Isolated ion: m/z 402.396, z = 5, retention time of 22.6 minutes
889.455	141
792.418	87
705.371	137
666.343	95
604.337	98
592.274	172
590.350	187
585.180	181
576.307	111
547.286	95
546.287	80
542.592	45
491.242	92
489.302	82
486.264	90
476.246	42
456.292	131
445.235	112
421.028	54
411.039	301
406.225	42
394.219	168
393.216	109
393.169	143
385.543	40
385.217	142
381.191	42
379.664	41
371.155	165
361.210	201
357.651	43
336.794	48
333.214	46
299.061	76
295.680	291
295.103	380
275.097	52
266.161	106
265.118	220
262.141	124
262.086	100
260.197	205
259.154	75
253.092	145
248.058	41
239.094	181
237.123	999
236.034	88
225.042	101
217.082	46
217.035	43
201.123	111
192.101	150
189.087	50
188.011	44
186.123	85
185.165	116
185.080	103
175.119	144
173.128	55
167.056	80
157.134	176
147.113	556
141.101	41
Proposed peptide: TYTC[+57.0215]NVDHKPSN[+0.9840]TKVDK [99%]
Chemical formula: C84H134N24O31S | Calculated mass: 2006.9368 Da | Cleavages seen: 10 of 16 | Precursor neutral mass: 2006.944 Da
What each peak is: y1 = 147.113 | a2 = 237.123 | y2 = 262.141 | b2 = 265.118 | y5(2+) = 295.680 | y3 = 361.210 | DHK internal = 381.191 | y10(3+) = 385.543 | y8(2+) = 445.235 | y4 = 489.302 | y5 = 590.350 | y6 = 705.371 | y7 = 792.418 | y8 = 889.455

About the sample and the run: Organism(s): Homo sapiens. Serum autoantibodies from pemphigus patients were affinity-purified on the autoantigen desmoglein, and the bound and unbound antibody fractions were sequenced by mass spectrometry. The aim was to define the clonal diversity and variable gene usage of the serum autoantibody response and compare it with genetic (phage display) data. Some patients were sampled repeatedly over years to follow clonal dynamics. The sample: material: serum antibodies; extract: desmoglein affinity-purified (bound) fraction; method: LC-MS/MS, Q Exactive Plus. The technique used to fragment the peptides was HCD.